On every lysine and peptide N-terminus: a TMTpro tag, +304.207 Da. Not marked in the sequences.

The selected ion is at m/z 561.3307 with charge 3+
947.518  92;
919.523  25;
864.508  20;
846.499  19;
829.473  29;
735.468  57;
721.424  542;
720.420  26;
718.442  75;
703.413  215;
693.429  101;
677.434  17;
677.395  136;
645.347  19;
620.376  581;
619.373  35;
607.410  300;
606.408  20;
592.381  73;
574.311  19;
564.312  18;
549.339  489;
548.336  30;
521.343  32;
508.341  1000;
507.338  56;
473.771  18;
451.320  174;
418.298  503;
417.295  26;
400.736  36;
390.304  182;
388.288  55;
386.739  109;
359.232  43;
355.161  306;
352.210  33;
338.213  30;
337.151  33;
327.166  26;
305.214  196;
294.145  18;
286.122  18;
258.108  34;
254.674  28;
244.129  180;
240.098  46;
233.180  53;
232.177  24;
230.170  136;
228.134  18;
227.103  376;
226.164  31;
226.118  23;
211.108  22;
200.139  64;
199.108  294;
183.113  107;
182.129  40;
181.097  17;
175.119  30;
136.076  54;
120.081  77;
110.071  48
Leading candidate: IMATPEQVGK (0.99)
Molecular formula: C62[13C]14H130N14[15N]4O21S; Calculated monoisotopic mass: 1680.9730 Da; Precursor mass error: -1.6 ppm; Intensity explained: 79%; Cleavages seen: 9 of 9; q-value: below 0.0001; Protein: X-ray repair cross-complementing protein 6 (XRCC6, P12956); Species: Homo sapiens; Order not shown by the fragments: none
Ion assignments:
y1 451.320
y1++ 226.164
y2 508.341
y2++ 254.674
y3 607.410
y4 735.468
y5 864.508
b1 418.298
b2 549.339
b3 620.376
b4 721.424
b6 947.518
y4-NH3 718.442
y5-H2O 846.499
b4-H2O 703.413
a1 390.304
a2 521.343
a3 592.381
a4 693.429
a6 919.523
internal TP-H2O 181.097
internal TP 199.108
internal QV-CO 200.139
internal PE 227.103
internal QV 228.134
internal EQ-H2O 240.098
internal EQ 258.108
internal PEQ-H2O 337.151
internal PEQ 355.161
intact tag 305.214

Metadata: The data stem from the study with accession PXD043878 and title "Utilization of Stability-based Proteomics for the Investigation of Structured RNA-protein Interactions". Taxon: Homo sapiens. Recorded for this sample: strain: LNCaP; material: nuclear lysate. The proteins had been digested by trypsin. Data were collected with HCD fragmentation on Orbitrap Exploris 480.